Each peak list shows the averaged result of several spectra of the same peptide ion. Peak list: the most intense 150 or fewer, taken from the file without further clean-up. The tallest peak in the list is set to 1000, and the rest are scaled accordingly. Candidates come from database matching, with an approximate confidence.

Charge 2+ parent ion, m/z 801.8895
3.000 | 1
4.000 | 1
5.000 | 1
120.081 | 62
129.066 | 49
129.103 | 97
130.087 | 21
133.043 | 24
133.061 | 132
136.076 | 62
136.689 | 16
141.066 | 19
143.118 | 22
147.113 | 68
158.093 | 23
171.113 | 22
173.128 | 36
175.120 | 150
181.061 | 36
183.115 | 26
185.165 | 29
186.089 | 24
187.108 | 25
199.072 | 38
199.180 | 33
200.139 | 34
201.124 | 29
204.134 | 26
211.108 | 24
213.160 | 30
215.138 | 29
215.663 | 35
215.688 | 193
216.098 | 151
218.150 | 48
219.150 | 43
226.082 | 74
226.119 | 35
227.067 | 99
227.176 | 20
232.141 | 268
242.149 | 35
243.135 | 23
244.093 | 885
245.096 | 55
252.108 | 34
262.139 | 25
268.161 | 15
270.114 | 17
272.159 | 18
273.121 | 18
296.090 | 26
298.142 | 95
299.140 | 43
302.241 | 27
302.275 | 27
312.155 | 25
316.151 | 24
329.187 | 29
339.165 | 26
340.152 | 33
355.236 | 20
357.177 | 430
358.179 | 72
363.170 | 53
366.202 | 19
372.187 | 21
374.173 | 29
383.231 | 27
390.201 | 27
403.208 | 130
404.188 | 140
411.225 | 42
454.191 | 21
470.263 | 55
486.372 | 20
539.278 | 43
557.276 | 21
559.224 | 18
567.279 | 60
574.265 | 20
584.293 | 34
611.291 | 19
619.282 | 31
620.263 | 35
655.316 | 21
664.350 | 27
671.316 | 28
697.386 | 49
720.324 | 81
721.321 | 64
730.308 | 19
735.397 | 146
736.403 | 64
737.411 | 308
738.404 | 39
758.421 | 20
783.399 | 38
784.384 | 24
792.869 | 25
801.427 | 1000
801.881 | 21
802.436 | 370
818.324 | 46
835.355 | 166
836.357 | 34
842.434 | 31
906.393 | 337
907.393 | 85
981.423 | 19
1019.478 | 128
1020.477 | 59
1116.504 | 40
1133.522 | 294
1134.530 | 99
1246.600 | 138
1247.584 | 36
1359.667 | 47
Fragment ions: b2 (244.093), b3 (357.177), y9 (906.393), y11 (1133.522), y2 (232.141), y8 (835.355), a2 (216.098), y1 (175.120), y12 (1246.600), y4 (403.208), y10 (1019.478), b2-NH3 (227.067), y11 iso1 (1134.530), y9 iso1 (907.393), y7 (720.324), b2-H2O (226.082), b3 iso1 (358.179), y7 iso1 (721.321), y10 iso1 (1020.477), b4 (470.263), b2 iso1 (245.096), b6 (697.386), y8-NH3 (818.324), y11-NH3 (1116.504), y12 iso1 (1247.584), int. QL (242.149), y8 iso1 (836.357), int. LL-CO (199.180), b3-NH3 (340.152), y6 (619.282), a3 (329.187), b3-H2O (339.165), y1-NH3 (158.093), p++ (801.881), int. LL (227.176), int. QLL (355.236)
Top candidate: DQLLNLAN[+0.9840]TTDGNGR
ID confidence: 0.60
Other candidates: DQLLNLANTTDGN[+0.9840]GR - 0.40
Protein's organism: Escherichia coli

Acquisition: Sample organism: Escherichia coli. The experiment used HCD for fragmentation.